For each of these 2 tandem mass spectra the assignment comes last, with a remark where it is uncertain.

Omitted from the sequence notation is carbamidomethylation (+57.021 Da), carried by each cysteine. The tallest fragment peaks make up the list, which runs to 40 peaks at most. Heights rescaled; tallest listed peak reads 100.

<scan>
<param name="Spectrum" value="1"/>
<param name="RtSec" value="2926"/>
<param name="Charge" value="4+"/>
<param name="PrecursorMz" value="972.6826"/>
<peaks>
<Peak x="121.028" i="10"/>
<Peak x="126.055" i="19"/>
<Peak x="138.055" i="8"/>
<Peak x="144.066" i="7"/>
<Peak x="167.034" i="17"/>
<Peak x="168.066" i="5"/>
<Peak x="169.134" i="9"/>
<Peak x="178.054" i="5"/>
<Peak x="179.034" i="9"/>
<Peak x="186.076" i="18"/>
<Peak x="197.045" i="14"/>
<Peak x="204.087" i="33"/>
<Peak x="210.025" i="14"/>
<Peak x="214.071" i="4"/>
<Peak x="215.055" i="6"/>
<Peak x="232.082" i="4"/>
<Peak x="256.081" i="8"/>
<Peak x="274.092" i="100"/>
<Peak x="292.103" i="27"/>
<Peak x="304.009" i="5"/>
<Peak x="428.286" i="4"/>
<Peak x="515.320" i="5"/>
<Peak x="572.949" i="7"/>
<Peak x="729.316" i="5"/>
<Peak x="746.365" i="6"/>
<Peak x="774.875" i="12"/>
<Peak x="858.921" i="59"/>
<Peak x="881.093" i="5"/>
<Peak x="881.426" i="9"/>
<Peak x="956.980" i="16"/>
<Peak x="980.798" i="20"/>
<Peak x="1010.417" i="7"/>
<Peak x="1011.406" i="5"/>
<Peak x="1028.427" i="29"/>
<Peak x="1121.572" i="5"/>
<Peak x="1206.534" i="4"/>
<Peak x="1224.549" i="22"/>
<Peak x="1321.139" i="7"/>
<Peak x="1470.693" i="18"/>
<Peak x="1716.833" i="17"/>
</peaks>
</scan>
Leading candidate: unassigned

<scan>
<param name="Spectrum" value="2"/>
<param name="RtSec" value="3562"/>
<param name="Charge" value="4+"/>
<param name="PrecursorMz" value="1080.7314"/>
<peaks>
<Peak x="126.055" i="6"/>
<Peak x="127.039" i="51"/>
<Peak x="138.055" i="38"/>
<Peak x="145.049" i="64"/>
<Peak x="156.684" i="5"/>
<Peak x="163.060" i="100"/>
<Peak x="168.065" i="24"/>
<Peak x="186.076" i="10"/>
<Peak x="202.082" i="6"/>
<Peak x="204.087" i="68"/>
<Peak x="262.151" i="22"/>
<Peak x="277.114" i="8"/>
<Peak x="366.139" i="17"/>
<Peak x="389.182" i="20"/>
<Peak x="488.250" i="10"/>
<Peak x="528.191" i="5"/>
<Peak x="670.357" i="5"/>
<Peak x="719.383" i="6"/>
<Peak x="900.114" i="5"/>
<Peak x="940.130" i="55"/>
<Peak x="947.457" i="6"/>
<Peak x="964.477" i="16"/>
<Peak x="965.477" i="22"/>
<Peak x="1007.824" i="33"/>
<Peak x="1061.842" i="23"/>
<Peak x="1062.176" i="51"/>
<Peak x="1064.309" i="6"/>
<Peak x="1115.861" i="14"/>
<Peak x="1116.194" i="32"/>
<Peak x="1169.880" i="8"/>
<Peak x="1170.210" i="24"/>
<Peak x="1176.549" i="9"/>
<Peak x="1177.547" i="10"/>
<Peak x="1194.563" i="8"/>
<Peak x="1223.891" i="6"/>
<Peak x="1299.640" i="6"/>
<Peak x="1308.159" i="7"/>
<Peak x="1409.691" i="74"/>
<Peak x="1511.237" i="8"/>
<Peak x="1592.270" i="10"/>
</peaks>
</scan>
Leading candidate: unassigned

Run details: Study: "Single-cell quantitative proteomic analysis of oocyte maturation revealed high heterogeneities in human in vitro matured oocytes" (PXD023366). In terms of species, the sample is from Homo sapiens. The peptides result from digestion with trypsin. Mass spectrometer Q Exactive HF, fragmentation HCD.